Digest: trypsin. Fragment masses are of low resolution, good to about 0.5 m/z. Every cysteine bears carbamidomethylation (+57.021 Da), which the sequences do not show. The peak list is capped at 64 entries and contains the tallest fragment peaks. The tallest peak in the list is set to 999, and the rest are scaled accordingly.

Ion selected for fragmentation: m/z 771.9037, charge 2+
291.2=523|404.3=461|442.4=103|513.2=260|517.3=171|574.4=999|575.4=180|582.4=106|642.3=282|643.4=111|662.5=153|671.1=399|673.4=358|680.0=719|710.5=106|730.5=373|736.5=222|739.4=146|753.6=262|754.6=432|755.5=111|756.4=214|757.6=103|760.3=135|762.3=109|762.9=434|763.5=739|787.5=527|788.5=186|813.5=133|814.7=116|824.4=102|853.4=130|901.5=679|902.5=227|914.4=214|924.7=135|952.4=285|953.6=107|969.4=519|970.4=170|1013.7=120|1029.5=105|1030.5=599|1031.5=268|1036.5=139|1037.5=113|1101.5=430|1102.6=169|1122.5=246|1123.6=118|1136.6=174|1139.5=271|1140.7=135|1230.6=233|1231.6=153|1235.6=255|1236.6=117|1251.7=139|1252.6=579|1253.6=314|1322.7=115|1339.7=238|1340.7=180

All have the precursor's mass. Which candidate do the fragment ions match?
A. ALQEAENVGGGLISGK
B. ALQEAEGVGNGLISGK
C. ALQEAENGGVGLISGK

ALQEAENGGVGLISGK, choice C. Counting the matched b and y ions gives 19 for A, 17 for B and 22 for C.

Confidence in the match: 90%
Peak labels: 291.2 y3 | 404.3 y4 | 442.4 b4 or y10-H2O²⁺ | 513.2 b5 | 517.3 y5 | 574.4 y6 | 575.4 y6 13C | 642.3 b6 | 643.4 b6 13C | 673.4 y7 | 680.0 y14²⁺ | 730.5 y8 | 736.5 y15²⁺ | 739.4 b7-NH3 | 756.4 b7 | 762.9 precursor-H2O²⁺ | 787.5 y9 | 788.5 y9 13C | 813.5 b8 | 853.4 b9-NH3 | 901.5 y10 | 902.5 y10 13C | 952.4 b10-NH3 | 953.6 b10-NH3 13C | 969.4 b10 | 970.4 b10 13C | 1030.5 y11 | 1031.5 y11 13C | 1101.5 y12 | 1102.6 y12 13C | 1122.5 b12-NH3 | 1123.6 b12-NH3 13C | 1139.5 b12 | 1140.7 b12 13C | 1230.6 y13 | 1231.6 y13 13C | 1235.6 b13-NH3 | 1236.6 b13-NH3 13C | 1252.6 b13 | 1253.6 b13 13C | 1322.7 b14-NH3 | 1339.7 b14